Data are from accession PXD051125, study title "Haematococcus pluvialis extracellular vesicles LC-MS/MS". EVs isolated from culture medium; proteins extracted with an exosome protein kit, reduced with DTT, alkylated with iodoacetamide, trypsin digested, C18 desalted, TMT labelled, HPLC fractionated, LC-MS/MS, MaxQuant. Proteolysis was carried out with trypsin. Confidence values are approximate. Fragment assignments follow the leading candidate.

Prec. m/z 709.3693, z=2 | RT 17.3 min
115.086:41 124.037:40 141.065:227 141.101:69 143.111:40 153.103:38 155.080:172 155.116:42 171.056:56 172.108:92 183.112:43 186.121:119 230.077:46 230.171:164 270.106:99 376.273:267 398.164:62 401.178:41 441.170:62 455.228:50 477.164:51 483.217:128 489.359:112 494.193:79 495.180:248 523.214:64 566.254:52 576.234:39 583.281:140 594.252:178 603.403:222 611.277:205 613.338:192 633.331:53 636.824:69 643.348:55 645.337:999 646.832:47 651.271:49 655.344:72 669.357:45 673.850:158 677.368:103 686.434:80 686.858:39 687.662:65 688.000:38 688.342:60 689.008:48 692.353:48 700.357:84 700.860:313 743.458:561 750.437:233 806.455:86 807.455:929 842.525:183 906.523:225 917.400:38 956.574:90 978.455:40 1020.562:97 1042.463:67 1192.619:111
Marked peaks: y1 +K(+229.16) (376.273), y2 +I (489.359), y3 +N (603.403), y4 +M(+15.99) (750.437), y5 +G (807.455), y6 +V (906.523), y7 +N (1020.562), y9 +GD (1192.619), y10(2+) +P (645.337), y11(2+) +G (673.850), b5 (398.164), b7 +NV (611.277), b11 (1042.463), y4-CH4SO (686.434), y5-CH4SO (743.458), y6-CH4SO (842.525), y7-CH4SO (956.574), y10-CH4SO(2+) (613.338), y10-NH3(2+) (636.824), b6-H2O (494.193), b6-NH3 (495.180), b7-NH3 (594.252), b8-NH3 (651.271), a7 (583.281), p-CH4SO(2+) (677.368), p-H2O(2+) (700.357), p-NH3(2+) (700.860), internal GP (155.080), internal DN (230.077), internal PGD (270.106), internal PGDNV (483.217), intact tag (230.171)
First choice: AGPGDNVGM(+15.99)NIK(+229.16) (99%)
Chemical formula: C56[13C]4H101N16[15N]O20S
Calculated monoisotopic mass: 1416.7234 Da
Precursor error: +0.5 ppm
Explained intensity: 78%
Bonds covered: 10 of 11
Precursor neutral mass: 1416.724 Da
Order not shown by the fragments: G4-D5